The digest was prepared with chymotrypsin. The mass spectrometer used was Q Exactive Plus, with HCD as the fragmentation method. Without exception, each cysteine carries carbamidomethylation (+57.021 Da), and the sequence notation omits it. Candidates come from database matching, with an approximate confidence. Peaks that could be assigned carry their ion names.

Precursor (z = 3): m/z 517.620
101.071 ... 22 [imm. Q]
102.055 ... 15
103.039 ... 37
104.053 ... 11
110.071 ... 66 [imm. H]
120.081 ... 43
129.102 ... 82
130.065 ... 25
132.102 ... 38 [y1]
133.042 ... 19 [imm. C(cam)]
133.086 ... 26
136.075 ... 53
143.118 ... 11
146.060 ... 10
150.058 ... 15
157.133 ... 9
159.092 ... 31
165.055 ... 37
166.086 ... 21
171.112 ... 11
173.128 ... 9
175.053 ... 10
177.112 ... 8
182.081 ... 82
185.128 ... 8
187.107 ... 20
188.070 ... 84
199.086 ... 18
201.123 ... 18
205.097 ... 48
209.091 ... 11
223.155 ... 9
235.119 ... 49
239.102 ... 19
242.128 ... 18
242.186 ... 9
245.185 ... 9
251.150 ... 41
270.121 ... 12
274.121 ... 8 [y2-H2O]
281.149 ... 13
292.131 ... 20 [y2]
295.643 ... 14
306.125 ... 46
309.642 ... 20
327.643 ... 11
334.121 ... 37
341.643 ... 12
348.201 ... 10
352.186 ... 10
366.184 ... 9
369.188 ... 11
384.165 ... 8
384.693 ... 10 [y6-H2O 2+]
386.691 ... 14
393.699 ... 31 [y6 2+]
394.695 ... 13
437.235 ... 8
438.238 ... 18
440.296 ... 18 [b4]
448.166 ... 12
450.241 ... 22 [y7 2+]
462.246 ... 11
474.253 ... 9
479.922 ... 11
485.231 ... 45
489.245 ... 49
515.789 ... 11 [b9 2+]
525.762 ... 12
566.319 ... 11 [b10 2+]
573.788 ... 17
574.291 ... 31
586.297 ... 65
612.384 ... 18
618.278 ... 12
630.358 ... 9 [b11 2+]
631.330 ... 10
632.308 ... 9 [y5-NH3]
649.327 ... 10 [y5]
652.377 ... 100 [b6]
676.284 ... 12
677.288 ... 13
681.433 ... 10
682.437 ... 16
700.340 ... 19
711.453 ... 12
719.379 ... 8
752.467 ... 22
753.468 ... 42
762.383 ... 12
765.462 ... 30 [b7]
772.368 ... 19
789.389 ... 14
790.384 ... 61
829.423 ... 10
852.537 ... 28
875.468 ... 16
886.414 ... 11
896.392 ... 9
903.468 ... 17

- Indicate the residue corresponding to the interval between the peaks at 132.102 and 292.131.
  Between the peaks lies a gap of 160.029, matching cysteine (C) with carbamidomethylation, for which the residue mass is 160.031.

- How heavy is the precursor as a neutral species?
  Subtract 1.00728 from the m/z and multiply the result by 3: 1549.838 Da.

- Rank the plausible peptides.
  RIGIPDLHQTKCL, 99%

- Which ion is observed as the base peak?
  m/z 652.377 is assigned as b6, that is, the first 6 residues (RIGIPD), charge 1+.

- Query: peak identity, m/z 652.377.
  The peak at m/z 652.377 is b6: the first 6 residues (RIGIPD), charge 1+.

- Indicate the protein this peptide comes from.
  SH3 and multiple ankyrin repeat domains protein 1 (SHANK1, Q9Y566), residues 76 to 88.